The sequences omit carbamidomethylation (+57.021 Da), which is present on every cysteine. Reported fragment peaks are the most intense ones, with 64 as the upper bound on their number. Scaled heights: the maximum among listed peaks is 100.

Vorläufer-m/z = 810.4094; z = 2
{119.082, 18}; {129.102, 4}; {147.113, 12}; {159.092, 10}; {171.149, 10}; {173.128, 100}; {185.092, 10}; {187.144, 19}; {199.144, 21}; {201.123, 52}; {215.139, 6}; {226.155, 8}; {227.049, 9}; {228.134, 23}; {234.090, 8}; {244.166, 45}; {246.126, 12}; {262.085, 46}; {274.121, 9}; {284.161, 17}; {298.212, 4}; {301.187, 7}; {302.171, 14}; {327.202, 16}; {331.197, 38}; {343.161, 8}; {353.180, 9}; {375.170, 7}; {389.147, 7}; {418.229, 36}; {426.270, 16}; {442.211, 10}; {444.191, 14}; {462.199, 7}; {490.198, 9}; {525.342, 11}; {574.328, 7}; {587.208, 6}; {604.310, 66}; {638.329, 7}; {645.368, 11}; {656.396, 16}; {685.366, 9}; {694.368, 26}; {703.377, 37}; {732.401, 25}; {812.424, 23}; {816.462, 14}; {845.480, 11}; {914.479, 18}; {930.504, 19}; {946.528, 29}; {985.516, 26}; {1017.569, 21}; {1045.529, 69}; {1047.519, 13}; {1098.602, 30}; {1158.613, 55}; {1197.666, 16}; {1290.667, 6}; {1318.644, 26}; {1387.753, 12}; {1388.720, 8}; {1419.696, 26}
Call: SITCLDNLVWSSPK [99%]
Monoisotopic mass: 1618.8025 Da; Error: +1.1 ppm; Matched intensity: 67%; Bond coverage: 12 of 13; Protein: Complement receptor type 1 (CR1, P17927); Organism: Homo sapiens; Measured neutral mass: 1618.804 Da; Residues the ladder does not order: S1-I2
Assignments: {"129.102": "y1-H2O", "147.113": "y1", "159.092": "imm(W)", "173.128": "a2", "185.092": "internal SP", "187.144": "internal IT-CO", "201.123": "b2", "215.139": "internal IT", "226.155": "y2-H2O", "228.134": "internal NL", "234.090": "internal TC-CO", "244.166": "y2", "246.126": "internal CL-CO", "262.085": "internal TC", "274.121": "internal CL", "284.161": "b3-H2O", "302.171": "b3", "327.202": "internal NLV", "331.197": "y3", "343.161": "internal LDN", "375.170": "internal ITC", "389.147": "internal CLD", "418.229": "y4", "444.191": "b4-H2O", "462.199": "b4", "490.198": "internal TCLD", "604.310": "y5", "685.366": "y6-H2O", "703.377": "y6", "816.462": "y7", "930.504": "y8", "1045.529": "y9", "1158.613": "y10", "1318.644": "y11", "1419.696": "y12"}

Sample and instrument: Species of origin: Homo sapiens. Conditions of this sample: material: peripheral blood mononuclear cell nuclear extract; treatment: none (nuclear proteome); extract: nuclear extract, FASP digest; method: label-free, SAX fractionation; fraction: SAX pH 8. Fragmentation technique: HCD.